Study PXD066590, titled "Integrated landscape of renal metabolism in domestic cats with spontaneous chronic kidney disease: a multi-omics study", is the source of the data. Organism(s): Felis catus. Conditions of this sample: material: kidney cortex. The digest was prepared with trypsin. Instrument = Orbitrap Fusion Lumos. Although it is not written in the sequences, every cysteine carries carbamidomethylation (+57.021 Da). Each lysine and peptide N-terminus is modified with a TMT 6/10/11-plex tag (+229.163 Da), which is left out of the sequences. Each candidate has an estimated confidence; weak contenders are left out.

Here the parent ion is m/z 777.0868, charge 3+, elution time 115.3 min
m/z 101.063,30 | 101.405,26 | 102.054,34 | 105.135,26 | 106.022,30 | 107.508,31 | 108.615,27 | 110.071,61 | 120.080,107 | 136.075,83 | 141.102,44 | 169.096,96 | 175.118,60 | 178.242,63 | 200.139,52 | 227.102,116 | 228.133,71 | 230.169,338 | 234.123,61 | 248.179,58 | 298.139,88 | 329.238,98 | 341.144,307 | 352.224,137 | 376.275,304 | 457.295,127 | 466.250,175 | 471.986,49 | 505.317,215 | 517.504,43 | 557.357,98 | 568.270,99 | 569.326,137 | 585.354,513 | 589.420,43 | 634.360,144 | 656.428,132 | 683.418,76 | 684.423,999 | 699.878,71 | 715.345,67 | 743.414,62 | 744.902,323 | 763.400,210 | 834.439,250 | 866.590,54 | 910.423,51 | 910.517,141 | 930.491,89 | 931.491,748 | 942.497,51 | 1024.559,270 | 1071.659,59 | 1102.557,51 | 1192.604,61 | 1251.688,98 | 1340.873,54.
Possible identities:
1) VQQVPENINFPAEEEK, 0.99
Mods: only the fixed ones
Theoretical neutral mass: 2328.2367 Da
Explained intensity: 75%
Bond coverage: 14 of 15
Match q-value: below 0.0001
Species: Felis catus
Order not shown by the fragments: P5-E6
Fragment matches:
- y1, 376.275
- y2, 505.317
- y3, 634.360
- y4, 763.400
- y5, 834.439
- y6, 931.491
- y6^2, 466.250
- y8, 1192.604
- b1, 329.238
- b2, 457.295
- b3, 585.354
- b4, 684.423
- b6, 910.517
- b7, 1024.559
- b9, 1251.688
- a3, 557.357
- a4, 656.428
- int. PA-CO, 141.102
- int. PA, 169.096
- int. QV-CO, 200.139
- int. PE, 227.102
- int. QV, 228.133
- int. PAE, 298.139
- int. PEN, 341.144
- int. PENIN, 568.270
- E immonium, 102.054
- F immonium, 120.080
- intact tag, 230.169